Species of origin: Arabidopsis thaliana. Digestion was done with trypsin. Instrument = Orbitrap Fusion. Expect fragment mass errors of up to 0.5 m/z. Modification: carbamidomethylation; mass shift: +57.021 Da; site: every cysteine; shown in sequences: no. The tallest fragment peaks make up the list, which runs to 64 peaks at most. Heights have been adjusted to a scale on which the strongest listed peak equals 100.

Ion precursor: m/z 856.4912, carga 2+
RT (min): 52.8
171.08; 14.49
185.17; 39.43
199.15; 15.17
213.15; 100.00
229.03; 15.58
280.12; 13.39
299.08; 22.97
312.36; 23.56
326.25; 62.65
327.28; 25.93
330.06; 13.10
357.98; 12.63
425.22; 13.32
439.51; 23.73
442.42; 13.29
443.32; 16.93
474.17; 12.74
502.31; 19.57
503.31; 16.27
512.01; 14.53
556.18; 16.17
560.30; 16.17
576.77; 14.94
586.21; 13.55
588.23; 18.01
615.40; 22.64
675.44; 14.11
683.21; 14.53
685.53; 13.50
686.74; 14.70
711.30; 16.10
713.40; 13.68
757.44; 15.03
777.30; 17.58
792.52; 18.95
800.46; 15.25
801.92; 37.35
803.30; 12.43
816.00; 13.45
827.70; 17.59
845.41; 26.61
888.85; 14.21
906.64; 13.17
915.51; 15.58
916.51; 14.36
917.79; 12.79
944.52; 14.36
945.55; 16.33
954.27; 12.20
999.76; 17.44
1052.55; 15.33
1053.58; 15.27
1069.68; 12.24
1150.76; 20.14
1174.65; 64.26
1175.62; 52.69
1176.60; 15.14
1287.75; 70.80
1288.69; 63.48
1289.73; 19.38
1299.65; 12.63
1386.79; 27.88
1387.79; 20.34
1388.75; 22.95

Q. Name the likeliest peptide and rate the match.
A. VLIVLDDVDDIELLK (prob. 98%)

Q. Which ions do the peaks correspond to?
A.
185.17: a2
213.15: b2
326.25: b3
425.22: b4
502.31: y4
615.40: y5
713.40: y6-NH3
845.41: y7
944.52: y8
1174.65: y10
1175.62: y10 isotope
1287.75: y11
1288.69: y11 isotope
1386.79: y12
1387.79: y12 isotope